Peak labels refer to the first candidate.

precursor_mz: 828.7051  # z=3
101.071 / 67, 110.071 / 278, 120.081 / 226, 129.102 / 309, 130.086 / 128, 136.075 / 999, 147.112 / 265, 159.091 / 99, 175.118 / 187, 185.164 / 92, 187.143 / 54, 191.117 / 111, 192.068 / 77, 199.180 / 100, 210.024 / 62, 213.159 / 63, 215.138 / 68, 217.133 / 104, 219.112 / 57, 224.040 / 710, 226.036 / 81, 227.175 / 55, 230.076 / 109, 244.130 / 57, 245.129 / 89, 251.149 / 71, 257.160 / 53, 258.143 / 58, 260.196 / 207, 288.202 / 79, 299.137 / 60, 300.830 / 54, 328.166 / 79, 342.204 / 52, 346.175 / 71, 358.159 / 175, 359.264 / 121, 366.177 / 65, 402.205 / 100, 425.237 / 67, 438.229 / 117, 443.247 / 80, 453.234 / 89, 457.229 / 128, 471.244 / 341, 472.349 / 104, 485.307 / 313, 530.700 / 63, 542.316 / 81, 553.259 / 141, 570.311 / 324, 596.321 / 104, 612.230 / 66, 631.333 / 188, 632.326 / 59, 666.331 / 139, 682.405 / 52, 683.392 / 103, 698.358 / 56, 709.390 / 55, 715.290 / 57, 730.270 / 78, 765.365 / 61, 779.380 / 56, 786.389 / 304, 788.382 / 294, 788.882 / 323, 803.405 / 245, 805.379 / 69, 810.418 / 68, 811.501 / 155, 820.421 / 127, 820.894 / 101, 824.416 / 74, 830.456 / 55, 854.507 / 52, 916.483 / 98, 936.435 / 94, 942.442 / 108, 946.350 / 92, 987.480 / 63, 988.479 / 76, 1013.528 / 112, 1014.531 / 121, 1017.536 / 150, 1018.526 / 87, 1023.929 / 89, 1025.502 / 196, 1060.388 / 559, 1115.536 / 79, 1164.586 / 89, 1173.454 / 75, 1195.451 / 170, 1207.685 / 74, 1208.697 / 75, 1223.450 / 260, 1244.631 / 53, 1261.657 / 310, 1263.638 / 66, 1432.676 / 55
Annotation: 147.112 (y1); 438.229 (y3); 553.259 (y4); 803.405 (y6); 402.205 (y6²⁺); 916.483 (y7); 1017.536 (y8); 1164.586 (y9); 1261.657 (y10); 631.333 (y10²⁺); 230.076 (b2); 730.270 (b7); 946.350 (b9); 1060.388 (b10); 530.700 (b10²⁺); 1223.450 (b11); 612.230 (b11²⁺); 1023.929 (b18²⁺); 129.102 (y1-H2O); 130.086 (y1-NH3); 257.160 (y2-H2O); 258.143 (y2-NH3); 786.389 (y6-NH3); 1244.631 (y10-NH3); 1195.451 (a11); 328.166 (int(PFT-H2O)); 346.175 (int(PFT)); 366.177 (int(HID)); 101.071 (imm. Q); 110.071 (imm. H); 120.081 (imm. F); 136.075 (imm. Y)
Rank 1: NDDGRGDESNYPFTLHIDYQK, almost certain
Calculated monoisotopic mass: 2483.0989 Da; Precursor mass error: -2.2 ppm; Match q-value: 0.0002; Neutral mass: 2483.093 Da; Order not shown by the fragments: N1-D2, D3-D7, E8-S9, H16-I17, Y19-Q20

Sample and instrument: The protease used was trypsin. Tandem mass spectra were obtained on Q Exactive HF.